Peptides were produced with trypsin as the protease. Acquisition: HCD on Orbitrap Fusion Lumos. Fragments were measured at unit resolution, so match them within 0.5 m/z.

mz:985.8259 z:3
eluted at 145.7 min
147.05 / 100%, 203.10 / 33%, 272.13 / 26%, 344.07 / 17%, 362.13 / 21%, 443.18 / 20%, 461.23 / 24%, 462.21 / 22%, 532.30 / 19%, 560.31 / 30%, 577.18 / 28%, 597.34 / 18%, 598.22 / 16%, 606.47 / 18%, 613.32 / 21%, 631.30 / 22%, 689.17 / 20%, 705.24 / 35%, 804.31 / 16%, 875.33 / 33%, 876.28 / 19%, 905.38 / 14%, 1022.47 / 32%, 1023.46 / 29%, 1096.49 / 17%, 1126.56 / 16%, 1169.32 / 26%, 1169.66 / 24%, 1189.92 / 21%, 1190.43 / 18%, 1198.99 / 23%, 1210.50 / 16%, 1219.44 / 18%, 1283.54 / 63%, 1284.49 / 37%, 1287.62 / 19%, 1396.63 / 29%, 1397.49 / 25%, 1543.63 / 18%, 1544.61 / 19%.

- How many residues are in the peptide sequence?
  It contains 27 residues.

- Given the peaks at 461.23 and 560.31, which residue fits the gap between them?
  The distance between the peaks is 99.08, which fits the residue mass of valine (V), 99.07.

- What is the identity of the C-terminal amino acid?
  K = lysine.

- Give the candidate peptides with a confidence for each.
  LM[Oxidation]TVVAGPDPVNTTFLNFM[Oxidation]AVQDDTVK (very strong)

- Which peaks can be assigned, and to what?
    147.05 y1
  462.21 y4
  577.18 y5
  705.24 y6
  804.31 y7
  875.33 y8
  1022.47 y9
  1169.66 y10
  1283.54 y11
  1396.63 y12
  1543.63 y13
  1198.99 y22^2
  362.13 b3
  461.23 b4
  560.31 b5
  631.30 b6
  1096.49 b11
  1210.50 b12
  344.07 b3-18
  443.18 b4-18
  613.32 b6-18
  532.30 a5
  876.28 y8 M+1
  1284.49 y11 M+1
  1397.49 y12 M+1
  1544.61 y13 M+1

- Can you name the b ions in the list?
  b3, b4, b5, b6, b11 and b12.

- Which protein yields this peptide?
  1-phosphatidylinositol 4,5-bisphosphate phosphodiesterase beta-3 (Plcb3, P51432), residues 103 to 129.

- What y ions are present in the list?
  y1, y4, y5, y6, y7, y8, y9, y10, y11, y12, y13 and y22.